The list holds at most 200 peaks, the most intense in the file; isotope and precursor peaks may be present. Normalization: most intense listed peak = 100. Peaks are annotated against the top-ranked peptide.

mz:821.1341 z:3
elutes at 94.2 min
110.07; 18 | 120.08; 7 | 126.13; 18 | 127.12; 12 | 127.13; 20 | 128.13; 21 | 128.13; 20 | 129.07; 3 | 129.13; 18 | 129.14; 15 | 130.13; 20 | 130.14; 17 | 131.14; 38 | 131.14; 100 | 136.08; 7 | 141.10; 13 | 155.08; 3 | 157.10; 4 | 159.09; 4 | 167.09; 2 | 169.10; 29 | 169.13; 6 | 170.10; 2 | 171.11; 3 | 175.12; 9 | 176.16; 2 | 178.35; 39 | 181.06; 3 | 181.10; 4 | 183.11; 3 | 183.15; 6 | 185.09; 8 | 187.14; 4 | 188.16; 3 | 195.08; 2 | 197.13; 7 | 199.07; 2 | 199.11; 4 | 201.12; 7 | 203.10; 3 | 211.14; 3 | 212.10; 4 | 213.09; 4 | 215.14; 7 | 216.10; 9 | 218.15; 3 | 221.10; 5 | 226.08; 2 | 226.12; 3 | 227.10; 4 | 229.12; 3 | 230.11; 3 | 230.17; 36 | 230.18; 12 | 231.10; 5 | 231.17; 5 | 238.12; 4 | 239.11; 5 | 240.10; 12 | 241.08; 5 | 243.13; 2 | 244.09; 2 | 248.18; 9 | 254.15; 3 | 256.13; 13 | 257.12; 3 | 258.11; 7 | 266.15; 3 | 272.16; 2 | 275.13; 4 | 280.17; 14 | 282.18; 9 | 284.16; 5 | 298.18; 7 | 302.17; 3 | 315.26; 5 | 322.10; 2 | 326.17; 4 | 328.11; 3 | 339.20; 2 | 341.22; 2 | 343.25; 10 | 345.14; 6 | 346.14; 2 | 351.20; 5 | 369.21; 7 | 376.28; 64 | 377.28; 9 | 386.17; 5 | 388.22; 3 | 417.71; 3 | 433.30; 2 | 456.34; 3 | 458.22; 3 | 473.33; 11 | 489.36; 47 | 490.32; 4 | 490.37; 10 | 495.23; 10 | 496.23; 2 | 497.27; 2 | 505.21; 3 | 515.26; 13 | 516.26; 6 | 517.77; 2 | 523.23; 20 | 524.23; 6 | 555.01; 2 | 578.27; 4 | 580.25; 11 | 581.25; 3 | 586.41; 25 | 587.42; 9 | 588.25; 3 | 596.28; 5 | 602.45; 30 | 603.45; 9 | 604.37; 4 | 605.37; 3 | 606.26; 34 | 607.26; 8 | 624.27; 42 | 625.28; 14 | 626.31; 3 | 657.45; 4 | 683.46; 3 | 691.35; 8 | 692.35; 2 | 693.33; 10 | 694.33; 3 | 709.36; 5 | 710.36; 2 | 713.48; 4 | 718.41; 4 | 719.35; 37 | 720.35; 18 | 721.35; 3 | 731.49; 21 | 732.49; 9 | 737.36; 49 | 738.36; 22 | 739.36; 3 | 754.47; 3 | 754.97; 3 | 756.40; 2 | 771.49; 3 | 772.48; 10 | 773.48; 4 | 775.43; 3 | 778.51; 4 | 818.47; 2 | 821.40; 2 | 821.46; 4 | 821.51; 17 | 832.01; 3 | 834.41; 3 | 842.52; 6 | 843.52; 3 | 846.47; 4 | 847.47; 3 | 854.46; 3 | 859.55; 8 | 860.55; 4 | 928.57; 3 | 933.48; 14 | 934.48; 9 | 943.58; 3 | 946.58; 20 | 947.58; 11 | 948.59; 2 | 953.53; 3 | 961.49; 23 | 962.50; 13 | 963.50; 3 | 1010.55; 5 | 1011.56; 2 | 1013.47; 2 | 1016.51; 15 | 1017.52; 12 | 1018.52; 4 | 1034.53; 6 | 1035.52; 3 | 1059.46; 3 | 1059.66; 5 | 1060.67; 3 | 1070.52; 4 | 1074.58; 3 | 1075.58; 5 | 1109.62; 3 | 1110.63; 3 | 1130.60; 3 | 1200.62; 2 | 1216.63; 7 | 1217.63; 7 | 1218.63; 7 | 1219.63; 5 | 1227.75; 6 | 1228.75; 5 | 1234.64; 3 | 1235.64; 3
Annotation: 110.07: imm. H, 126.13: reporter, 127.12: reporter, 127.13: reporter, 128.13: reporter, 128.13: reporter, 129.13: reporter, 129.14: reporter, 130.13: reporter, 130.14: reporter, 131.14: reporter, 131.14: reporter, 141.10: int(PA-CO), 157.10: int(SP-CO), 169.10: int(PA), 169.13: int(PV-CO), 170.10: int(PA) M+1, 183.11: int(VT-H2O), 183.15: int(LP-CO), 185.09: int(SP), 187.14: int(TL-CO), 197.13: int(PV), 201.12: int(VT), 211.14: int(LP), 215.14: int(TL), 216.10: int(SQ), 221.10: int(HT-H2O), 230.11: a2, 230.17: cleaved tag, 231.17: cleaved tag M+1, 238.12: int(SPA-H2O), 239.11: int(HT), 240.10: b2-H2O, 241.08: b2-NH3, 243.13: int(EL), 254.15: int(ALS-H2O), 256.13: int(SPA), 257.12: int(QQ), 258.11: b2, 272.16: int(ALS), 280.17: int(PVT-H2O), 282.18: int(PAL), 284.16: int(TLS-H2O), 298.18: int(PVT), 302.17: int(TLS), 345.14: int(SQE), 346.14: int(SQE) M+1, 369.21: int(LSPA), 376.28: y1, 377.28: y1 M+1, 386.17: b3, 417.71: b7++, 458.22: int(LSQE), 489.36: y2, 490.37: y2 M+1, 495.23: a4, 496.23: a4 M+1, 497.27: int(PALSQ), 505.21: b4-H2O, 517.77: b9++, 523.23: b4, 524.23: b4 M+1, 596.28: a5, 602.45: y3, 603.45: y3 M+1, 606.26: b5-H2O, 607.26: b5-H2O M+1, 624.27: b5, 625.28: b5 M+1, 626.31: int(PALSQE), 709.36: a6, 710.36: a6 M+1, 713.48: y4-H2O, 719.35: b6-H2O, 720.35: b6-H2O M+1, 721.35: b6-H2O M+2, 731.49: y4, 732.49: y4 M+1, 737.36: b6, 738.36: b6 M+1, 739.36: b6 M+2, 834.41: b7, 842.52: y5-NH3, 843.52: y5-NH3 M+1, 859.55: y5, 860.55: y5 M+1, 928.57: y6-H2O, 933.48: b8, 934.48: b8 M+1, 946.58: y6, 947.58: y6 M+1, 948.59: y6 M+2, 1016.51: b9-H2O, 1017.52: b9-H2O M+1, 1018.52: b9-H2O M+2, 1034.53: b9, 1035.52: b9 M+1, 1059.66: y7, 1060.67: y7 M+1, 1216.63: b11-H2O, 1217.63: b11-H2O M+1, 1218.63: b11-H2O M+2, 1219.63: b11-H2O M+3, 1227.75: y9, 1228.75: y9 M+1, 1234.64: b11, 1235.64: b11 M+1
Best match: [Acetyl]-SQQHTLPVTLSPALSQELLK[TMT6plex]
Probability correct: 99%
Elemental formula: C107[13C]4H186N27[15N]O34
Theoretical neutral mass: 2460.3791 Da
Mass error: +0.6 ppm
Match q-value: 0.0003
From protein: Involucrin (IVL, P07476)
Protein's organism: Homo sapiens
Neutral mass: 2460.380 Da
Order taken from the database: S1-Q2, L10-S11, P12-A13

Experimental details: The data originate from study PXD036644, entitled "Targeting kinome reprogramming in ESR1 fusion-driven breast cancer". The study covers Homo sapiens and Mus musculus. Sample conditions: material: patient-derived xenograft tumor; clinical group: ER-positive breast cancer; fraction: 04. Peptides were generated by digestion with trypsin. Recorded with HCD fragmentation (instrument: LTQ Orbitrap).